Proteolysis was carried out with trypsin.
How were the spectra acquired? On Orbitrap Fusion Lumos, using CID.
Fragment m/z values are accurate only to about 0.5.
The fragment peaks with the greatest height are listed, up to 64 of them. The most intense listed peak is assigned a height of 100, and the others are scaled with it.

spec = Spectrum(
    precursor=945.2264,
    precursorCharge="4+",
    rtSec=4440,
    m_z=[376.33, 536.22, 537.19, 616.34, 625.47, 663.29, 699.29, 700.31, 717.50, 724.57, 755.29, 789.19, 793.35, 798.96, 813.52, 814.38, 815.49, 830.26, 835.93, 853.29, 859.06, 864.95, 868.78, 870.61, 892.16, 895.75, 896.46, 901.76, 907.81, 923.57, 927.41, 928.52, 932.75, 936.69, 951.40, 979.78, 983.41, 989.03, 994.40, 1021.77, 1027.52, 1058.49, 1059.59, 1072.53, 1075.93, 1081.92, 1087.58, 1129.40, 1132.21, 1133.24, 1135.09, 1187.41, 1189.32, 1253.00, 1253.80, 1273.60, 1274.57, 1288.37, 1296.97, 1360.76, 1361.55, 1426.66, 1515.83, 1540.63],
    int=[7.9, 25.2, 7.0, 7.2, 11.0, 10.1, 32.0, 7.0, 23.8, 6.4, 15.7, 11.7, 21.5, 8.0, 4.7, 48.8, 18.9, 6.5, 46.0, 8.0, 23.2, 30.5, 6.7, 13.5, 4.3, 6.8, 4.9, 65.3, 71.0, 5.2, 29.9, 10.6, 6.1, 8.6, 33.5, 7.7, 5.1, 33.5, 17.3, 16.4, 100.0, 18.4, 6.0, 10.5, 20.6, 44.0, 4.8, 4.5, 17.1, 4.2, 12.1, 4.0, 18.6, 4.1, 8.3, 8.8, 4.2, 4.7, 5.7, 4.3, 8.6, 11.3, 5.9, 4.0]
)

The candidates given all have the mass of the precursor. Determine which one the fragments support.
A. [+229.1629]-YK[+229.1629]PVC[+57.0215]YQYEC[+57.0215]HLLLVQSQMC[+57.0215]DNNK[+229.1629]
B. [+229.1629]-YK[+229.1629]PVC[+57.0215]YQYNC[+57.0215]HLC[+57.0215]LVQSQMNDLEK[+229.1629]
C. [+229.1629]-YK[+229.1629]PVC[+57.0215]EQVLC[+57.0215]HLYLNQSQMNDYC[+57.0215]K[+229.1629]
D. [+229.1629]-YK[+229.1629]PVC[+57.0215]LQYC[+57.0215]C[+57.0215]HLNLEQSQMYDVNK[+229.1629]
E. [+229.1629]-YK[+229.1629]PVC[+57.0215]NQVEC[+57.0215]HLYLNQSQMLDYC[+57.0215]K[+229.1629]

Option E.

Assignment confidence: very high, 99%
What each peak is:
y1	376.33
y2	536.22
y2 13C	537.19
b12³⁺	663.29
y3	699.29
y3 13C	700.31
b13³⁺	717.50
b8²⁺	724.57
b14³⁺	755.29
b9²⁺	789.19
b15³⁺	793.35
y4	814.38
y4 13C	815.49
b16³⁺	835.93
b17³⁺	864.95
y12²⁺	896.46
b18³⁺	907.81
y5	927.41
b19³⁺	951.40
b20³⁺	989.03
b12²⁺	994.40
b21³⁺	1027.52
y6	1058.49
y6 13C	1059.59
b22³⁺	1081.92
b14²⁺	1132.21
b23³⁺	1135.09
b15²⁺	1189.32
b16²⁺	1253.00
y8	1273.60
y8 13C	1274.57
b18²⁺	1360.76
b19²⁺	1426.66